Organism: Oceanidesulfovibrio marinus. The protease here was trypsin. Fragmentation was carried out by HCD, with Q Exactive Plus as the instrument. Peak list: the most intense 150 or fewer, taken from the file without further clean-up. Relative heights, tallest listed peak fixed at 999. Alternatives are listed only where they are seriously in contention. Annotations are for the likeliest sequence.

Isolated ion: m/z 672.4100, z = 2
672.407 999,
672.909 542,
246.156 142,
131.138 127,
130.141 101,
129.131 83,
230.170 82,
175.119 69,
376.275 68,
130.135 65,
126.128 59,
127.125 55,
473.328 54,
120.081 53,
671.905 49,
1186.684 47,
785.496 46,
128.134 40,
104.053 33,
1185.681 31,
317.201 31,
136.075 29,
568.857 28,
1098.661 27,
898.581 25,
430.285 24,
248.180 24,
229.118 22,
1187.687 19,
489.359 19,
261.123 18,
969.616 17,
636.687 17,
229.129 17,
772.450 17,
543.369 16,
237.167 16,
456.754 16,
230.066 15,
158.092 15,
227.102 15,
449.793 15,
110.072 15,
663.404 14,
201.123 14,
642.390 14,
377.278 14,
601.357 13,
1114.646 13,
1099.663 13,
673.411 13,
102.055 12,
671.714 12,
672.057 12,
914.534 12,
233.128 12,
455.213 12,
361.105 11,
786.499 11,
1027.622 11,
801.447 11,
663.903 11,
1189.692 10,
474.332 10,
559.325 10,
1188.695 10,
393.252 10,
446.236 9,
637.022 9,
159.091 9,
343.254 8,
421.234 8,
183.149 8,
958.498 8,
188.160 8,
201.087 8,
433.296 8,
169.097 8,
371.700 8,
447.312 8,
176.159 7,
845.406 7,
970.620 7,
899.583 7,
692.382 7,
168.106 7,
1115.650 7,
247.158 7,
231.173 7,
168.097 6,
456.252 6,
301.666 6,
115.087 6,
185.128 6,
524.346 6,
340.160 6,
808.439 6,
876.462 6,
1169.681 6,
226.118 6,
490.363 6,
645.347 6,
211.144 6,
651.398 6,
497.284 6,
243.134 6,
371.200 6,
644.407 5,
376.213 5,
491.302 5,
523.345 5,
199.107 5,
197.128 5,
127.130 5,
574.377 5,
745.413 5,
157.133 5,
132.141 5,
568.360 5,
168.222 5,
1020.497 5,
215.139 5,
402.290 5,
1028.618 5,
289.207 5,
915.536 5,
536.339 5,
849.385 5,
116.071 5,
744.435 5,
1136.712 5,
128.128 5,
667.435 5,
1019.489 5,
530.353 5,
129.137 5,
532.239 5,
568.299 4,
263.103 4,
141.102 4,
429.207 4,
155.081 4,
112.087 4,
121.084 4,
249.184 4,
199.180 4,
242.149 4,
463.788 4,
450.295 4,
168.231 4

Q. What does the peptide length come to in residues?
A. 10 amino acid residues.

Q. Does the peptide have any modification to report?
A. Yes: a TMT 6/10/11-plex tag on the N-terminus.

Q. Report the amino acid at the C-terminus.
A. Arginine [R].

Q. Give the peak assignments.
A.
175.119 y1
246.156 y2
446.236 y4
559.325 y5
801.447 y7
914.534 y8
1027.622 y9
317.201 b1
430.285 b2
543.369 b3
785.496 b5
898.581 b6
969.616 b7
1098.661 b8
158.092 y1-NH3
229.129 y2-NH3
429.207 y4-NH3
289.207 a1
402.290 a2
663.404 parent-H2O^2+
672.407 parent^2+
102.055 imm E
112.087 imm R-NH3
230.170 intact tag
126.128 tag reporter
127.125 tag reporter
127.130 tag reporter
128.128 tag reporter
128.134 tag reporter
129.131 tag reporter
129.137 tag reporter
130.135 tag reporter
130.141 tag reporter
131.138 tag reporter
132.141 tag reporter isotope
231.173 intact tag isotope
247.158 y2 isotope
663.903 parent-H2O^2+ isotope
672.909 parent^2+ isotope
673.411 parent^2+ 2nd isotope
786.499 b5 isotope
899.583 b6 isotope
915.536 y8 isotope
970.620 b7 isotope
1028.618 y9 isotope
1099.663 b8 isotope

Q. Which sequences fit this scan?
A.
  [TMT6plex]-SLLELIAEAR, secure, 99%

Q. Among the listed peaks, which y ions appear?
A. y1, y2, y4, y5, y7, y8 and y9.

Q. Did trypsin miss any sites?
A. It has none.